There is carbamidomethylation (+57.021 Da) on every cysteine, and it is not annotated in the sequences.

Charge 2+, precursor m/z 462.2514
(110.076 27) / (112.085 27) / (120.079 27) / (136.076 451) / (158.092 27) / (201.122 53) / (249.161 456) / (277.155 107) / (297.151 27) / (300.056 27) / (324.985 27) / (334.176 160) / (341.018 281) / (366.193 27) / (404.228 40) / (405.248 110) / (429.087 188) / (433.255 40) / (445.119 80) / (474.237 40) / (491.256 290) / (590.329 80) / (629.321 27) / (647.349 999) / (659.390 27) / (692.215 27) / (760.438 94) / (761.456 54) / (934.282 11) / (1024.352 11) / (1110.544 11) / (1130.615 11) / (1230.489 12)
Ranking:
- YLGVSASAR (confident, 99%)
PTMs: none; Formula: C40H66N12O13; Calculated monoisotopic mass: 922.4872 Da; Matched intensity: 71%; Backbone bonds with an ion: 5 of 8; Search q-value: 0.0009; Neutral mass: 922.488 Da; Order not shown by the fragments: A6-R9
Labelled peaks: 136.076 imm(Y), 158.092 y(1)-17, 249.161 a(2), 277.155 b(2), 334.176 b(3), 404.228 y(4), 474.237 y(5)-17, 491.256 y(5), 590.329 y(6), 647.349 y(7), 760.438 y(8)

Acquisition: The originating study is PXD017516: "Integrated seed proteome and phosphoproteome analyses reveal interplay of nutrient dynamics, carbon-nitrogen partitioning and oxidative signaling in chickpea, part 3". The sample originates from Cicer arietinum. Phenol extraction with methanolic ammonium acetate precipitation, TFE-based in-solution trypsin digestion, TiO2 phosphopeptide enrichment; LC-MS/MS on TripleTOF 6600. The peptides come from proteins digested with trypsin. Run on TripleTOF 6600.